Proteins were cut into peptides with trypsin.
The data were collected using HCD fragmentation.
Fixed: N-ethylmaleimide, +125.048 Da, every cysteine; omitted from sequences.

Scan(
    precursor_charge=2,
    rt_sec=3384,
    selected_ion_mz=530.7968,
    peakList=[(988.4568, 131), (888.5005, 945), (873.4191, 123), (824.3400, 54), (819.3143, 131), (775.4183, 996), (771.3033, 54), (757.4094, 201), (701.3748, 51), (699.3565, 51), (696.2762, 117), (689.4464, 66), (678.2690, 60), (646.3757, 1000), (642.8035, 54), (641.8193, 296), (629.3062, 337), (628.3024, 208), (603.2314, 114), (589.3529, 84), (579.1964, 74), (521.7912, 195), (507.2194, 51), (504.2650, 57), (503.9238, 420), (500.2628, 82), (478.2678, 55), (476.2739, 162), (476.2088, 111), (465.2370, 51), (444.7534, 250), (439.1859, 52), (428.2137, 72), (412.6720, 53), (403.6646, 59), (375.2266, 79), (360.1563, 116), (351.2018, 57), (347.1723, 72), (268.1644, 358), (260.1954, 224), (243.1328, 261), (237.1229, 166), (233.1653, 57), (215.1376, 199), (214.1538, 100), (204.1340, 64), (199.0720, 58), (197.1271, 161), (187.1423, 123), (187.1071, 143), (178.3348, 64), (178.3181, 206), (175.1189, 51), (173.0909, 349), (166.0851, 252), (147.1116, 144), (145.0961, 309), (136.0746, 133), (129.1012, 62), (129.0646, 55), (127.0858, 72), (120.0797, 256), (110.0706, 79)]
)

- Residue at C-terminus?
  The residue is lysine (K).

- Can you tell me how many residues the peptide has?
  Residues: 10.

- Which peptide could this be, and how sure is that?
  ATLEGLTDLK
Conf.: 0.99

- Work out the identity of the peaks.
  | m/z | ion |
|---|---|
| 147.11 | y1 |
| 260.20 | y2 |
| 375.23 | y3 |
| 476.27 | y4 |
| 589.35 | y5 |
| 646.38 | y6 |
| 775.42 | y7 |
| 888.50 | y8 |
| 444.75 | y8++ |
| 173.09 | b2 |
| 129.10 | y1-H2O |
| 757.41 | y7-H2O |
| 268.16 | b3-H2O |
| 145.10 | a2 |
| 521.79 | parent-H2O++ |
| 187.14 | internal TL-CO |
| 197.13 | internal TL-H2O |
| 215.14 | internal TL |
| 243.13 | internal LE |

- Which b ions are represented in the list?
  b2.

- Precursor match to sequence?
  The m/z should be 530.7979 in theory, so the error is -2.0 ppm.

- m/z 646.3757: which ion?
  You are looking at y6 at m/z 646.3757, which corresponds to the last 6 residues (GLTDLK), charge 1+.

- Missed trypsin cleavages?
  Count: 0.